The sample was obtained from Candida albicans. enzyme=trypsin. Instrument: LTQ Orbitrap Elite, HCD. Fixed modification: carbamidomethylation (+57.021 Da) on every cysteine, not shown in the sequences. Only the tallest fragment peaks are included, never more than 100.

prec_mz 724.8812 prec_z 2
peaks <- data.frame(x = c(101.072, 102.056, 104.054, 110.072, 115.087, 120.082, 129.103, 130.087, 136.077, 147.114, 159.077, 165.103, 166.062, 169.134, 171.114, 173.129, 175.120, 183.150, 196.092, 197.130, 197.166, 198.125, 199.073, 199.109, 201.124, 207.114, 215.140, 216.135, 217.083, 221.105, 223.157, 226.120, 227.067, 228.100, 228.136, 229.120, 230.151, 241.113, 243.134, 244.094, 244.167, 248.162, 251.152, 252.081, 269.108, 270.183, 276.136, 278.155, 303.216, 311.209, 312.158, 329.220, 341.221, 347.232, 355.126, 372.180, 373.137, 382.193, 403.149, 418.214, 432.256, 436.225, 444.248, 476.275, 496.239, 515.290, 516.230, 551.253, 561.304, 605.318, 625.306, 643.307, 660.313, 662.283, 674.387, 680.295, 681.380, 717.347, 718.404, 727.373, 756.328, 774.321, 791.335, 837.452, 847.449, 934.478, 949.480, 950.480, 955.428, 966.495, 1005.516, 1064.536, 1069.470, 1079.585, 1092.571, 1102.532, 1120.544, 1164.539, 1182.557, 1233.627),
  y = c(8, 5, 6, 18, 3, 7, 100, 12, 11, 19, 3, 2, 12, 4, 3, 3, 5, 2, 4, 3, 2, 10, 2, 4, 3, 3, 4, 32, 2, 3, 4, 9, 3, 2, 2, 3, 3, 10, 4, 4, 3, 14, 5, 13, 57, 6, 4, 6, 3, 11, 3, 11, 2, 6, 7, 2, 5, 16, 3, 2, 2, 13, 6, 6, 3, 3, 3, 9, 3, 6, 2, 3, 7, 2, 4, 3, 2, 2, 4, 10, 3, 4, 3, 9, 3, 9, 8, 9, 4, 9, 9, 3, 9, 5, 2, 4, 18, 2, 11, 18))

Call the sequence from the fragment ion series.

The precursor is at m/z 724.8812, its charge is 2+, and its neutral mass is 1447.748 Da.

The y-ion series, read from the C-terminus, with a start of 19.018 (water plus a proton):
y1 147.114: +128.096 = K
y2 248.162: +101.048 = T
y3 347.232: +99.070 = V
y4 476.275: +129.043 = E
y5 605.318: +129.043 = E
y6 718.404: +113.086 = L/I
y7 847.449: +129.045 = E
y8 934.478: +87.029 = S
y9 1005.516: +71.038 = A
y10 1120.544: +115.028 = D
y11 1233.627: +113.083 = L/I
Taking the last y ion from MH+ leaves 215.13 = a gap (could be K + S, in either order)

The b ions, taken from the N-terminus, build up from a proton (1.007):
b2 216.135: +215.128 = a gap (could be K + S, in either order)
b3 329.220: +113.085 = L/I
b4 444.248: +115.028 = D
b5 515.290: +71.042 = A
b 1102.532: +587.242 = an unresolved gap
(MH+ - H2O) less the final b ion: 328.21 = an unresolved gap

The steps fix [gap 215.128]LDASELEEVTK, where a mass stands for residues that they leave open. L = Leu or Ile.

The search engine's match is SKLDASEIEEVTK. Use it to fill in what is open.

215.128: SK, 215.127 by calculation
Its calculated mass is 1447.741 Da, and the precursor gives 1447.748.

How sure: 99%
Identified fragments:
147.114	y1
248.162	y2
347.232	y3
476.275	y4
605.318	y5
718.404	y6
847.449	y7
934.478	y8
1005.516	y9
1120.544	y10
1233.627	y11
216.135	b2
329.220	b3
444.248	b4
515.290	b5
1102.532	b10
129.103	y1-H2O
130.087	y1-NH3
230.151	y2-H2O
198.125	b2-H2O
199.109	b2-NH3
311.209	b3-H2O
372.180	internal-EIE
403.149	internal-DASE
102.056	immonium E